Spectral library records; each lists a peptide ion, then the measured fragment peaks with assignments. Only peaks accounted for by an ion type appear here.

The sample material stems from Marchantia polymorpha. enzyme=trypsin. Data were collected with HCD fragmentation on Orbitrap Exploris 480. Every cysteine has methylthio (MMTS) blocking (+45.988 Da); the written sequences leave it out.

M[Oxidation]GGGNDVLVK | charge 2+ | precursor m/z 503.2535
129.10;0.42 y1-H2O
130.09;0.49 y1-NH3
141.07;0.14 b2-CH4SO
147.11;1.00 y1
177.07;0.23 a2
185.16;0.08 internal-VL-CO
198.09;0.07 b3-CH4SO
205.06;0.26 b2
213.16;0.07 internal-VL
215.10;0.03 internal-DV
228.17;0.05 y2-H2O
246.18;0.52 y2
262.09;0.07 b3
328.19;0.04 internal-DVL
329.15;0.06 internal-NDV
344.12;0.04 internal-GGND
359.26;0.34 y3
386.17;0.04 internal-GNDV
458.33;0.21 y4
471.26;0.46 precursor-CH4SO++
484.18;0.17 b6-CH4SO
494.74;0.09 precursor-NH3++
530.17;0.03 b6-H2O
531.15;0.10 b6-NH3
548.17;0.11 b6
573.36;0.13 y5
583.25;0.33 b7-CH4SO
629.24;0.04 b7-H2O
630.22;0.09 b7-NH3
647.24;0.06 b7
687.40;0.08 y6
696.33;0.33 b8-CH4SO
743.30;0.03 b8-NH3
744.42;0.16 y7
795.39;0.07 b9-CH4SO
801.44;0.27 y8
858.47;0.37 y9
Certainty: 99%

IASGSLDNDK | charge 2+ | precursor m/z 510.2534
127.05;0.04 internal-SG-H2O
129.10;0.35 y1-H2O
130.09;0.06 y1-NH3
131.08;0.03 internal-AS-CO
145.06;0.09 internal-SG
147.11;0.16 y1
157.13;0.93 a2
159.08;0.07 internal-AS
173.13;0.04 internal-SL-CO
185.13;0.58 b2
201.12;0.04 internal-SL
214.08;0.02 internal-SGS-H2O
229.12;0.03 internal-LD
230.08;0.03 internal-DN
232.09;0.10 internal-SGS
240.13;0.02 internal-GSL-H2O
244.13;0.02 y2-H2O
254.15;0.04 b3-H2O
258.14;0.02 internal-GSL
262.14;0.09 y2
272.16;0.03 b3
303.13;0.02 internal-ASGS
359.16;0.06 y3-NH3
373.17;0.03 internal-GSLD
376.18;0.27 y3
409.19;0.06 y8-H2O++
444.71;0.06 y9-H2O++
458.19;0.03 internal-LDND
473.20;0.02 y4-H2O
474.18;0.09 y4-NH3
491.21;0.28 y4
587.27;0.03 y5-NH3
604.29;0.13 y5
673.31;0.03 y6-H2O
691.32;0.17 y6
730.34;0.03 y7-H2O
731.33;0.03 y7-NH3
748.35;0.28 y7
817.37;0.07 y8-H2O
818.35;0.11 y8-NH3
835.38;1.00 y8
888.40;0.14 y9-H2O
906.41;0.62 y9
Certainty: 99%

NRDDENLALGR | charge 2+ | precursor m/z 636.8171
157.11;0.03 y1-H2O
157.13;0.02 internal-LA-CO
158.09;0.13 y1-NH3
175.12;0.32 y1
185.13;0.02 internal-LA
215.11;0.17 y2-NH3
232.14;0.17 y2
254.12;0.17 b2-NH3
271.15;0.08 b2
272.14;0.02 internal-RD
328.20;0.08 y3-NH3
345.22;0.09 y3
369.15;0.03 b3-NH3
372.65;0.04 b6++
386.18;0.08 b3
399.23;0.02 y4-NH3
416.26;0.15 y4
420.68;0.02 b7-NH3++
429.19;0.06 b7++
456.20;0.02 b8-NH3++
464.71;0.02 b8++
484.18;0.05 b4-NH3
501.20;0.29 b4
529.34;0.07 y5
571.28;0.09 y10-NH3++
579.80;0.06 y10++
613.22;0.03 b5-NH3
626.36;0.04 y6-NH3
627.81;0.16 precursor-H2O++
628.30;1.00 precursor-NH3++
630.25;0.10 b5
643.39;0.17 y6
727.27;0.03 b6-NH3
744.29;0.20 b6
754.42;0.04 y7-H2O
772.43;0.36 y7
829.38;0.08 a7
840.35;0.03 b7-NH3
857.37;0.14 b7
870.44;0.03 y8-NH3
887.46;0.19 y8
900.42;0.08 a8
911.38;0.05 b8-NH3
928.41;0.29 b8
984.48;0.06 y9-H2O
985.46;0.04 y9-NH3
1002.48;0.38 y9
1013.50;0.08 a9
1041.50;0.12 b9
1070.52;0.04 a10
1098.52;0.15 b10
1141.55;0.04 y10-NH3
Certainty: 99%

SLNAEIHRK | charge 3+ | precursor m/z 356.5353
129.10;0.13 y1-H2O
130.09;0.04 y1-NH3
147.11;0.06 y1
158.09;0.26 internal-NA-CO
173.09;0.05 internal-AE-CO
173.13;1.00 a2
186.09;0.15 internal-NA
201.09;0.04 internal-AE
201.12;0.10 b2
277.18;0.06 y4++
303.21;0.07 y2
315.13;0.09 internal-NAE
377.22;0.11 y6++
425.73;0.07 y7-NH3++
434.24;0.18 y7++
440.27;0.22 y3
553.36;0.29 y4
682.40;0.23 y5
753.44;0.08 y6
Certainty: 99%

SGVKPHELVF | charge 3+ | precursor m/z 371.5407
120.08;1.00 immonium F
145.06;0.05 b2
166.09;0.40 y1
235.12;0.05 internal-PH
244.13;0.02 b3
267.11;0.01 internal-HE
303.67;0.20 b6++
363.21;0.02 internal-KPH
364.16;0.04 internal-PHE
368.19;0.48 b7++
424.73;0.09 b8++
462.28;0.01 internal-VKPH
477.24;0.04 internal-PHEL
492.26;0.05 internal-KPHE
606.33;0.16 b6
707.38;0.01 a7
717.37;0.01 b7-H2O
735.38;0.14 b7
848.46;0.03 b8
Certainty: 99%

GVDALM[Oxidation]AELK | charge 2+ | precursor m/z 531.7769
129.10;1.00 a2
130.09;0.04 y1-NH3
147.11;0.09 y1
157.10;0.22 b2
159.08;0.04 internal-DA-CO
187.07;0.03 internal-DA
187.11;0.01 internal-VD-CO
215.10;0.02 internal-VD
219.08;0.03 internal-M[Oxidation]A
242.19;0.05 y2-H2O
260.20;0.07 y2
272.12;0.13 b3
300.16;0.03 internal-DAL
315.17;0.02 a4
328.70;0.01 y6-CH4SO++
332.16;0.02 internal-ALM[Oxidation]
343.16;0.03 b4
348.12;0.03 internal-M[Oxidation]AE
360.70;0.02 y6++
371.23;0.03 y3-H2O
389.24;0.02 y3
447.19;0.03 internal-DALM[Oxidation]
460.28;0.07 y4
461.21;0.03 internal-LM[Oxidation]AE
543.31;0.06 y5-CH4SO
607.31;0.10 y5
656.40;0.07 y6-CH4SO
720.39;0.08 y6
727.43;0.06 y7-CH4SO
791.43;0.06 y7
842.46;0.18 y8-CH4SO
888.45;0.02 y8-H2O
906.46;0.18 y8
Certainty: 99%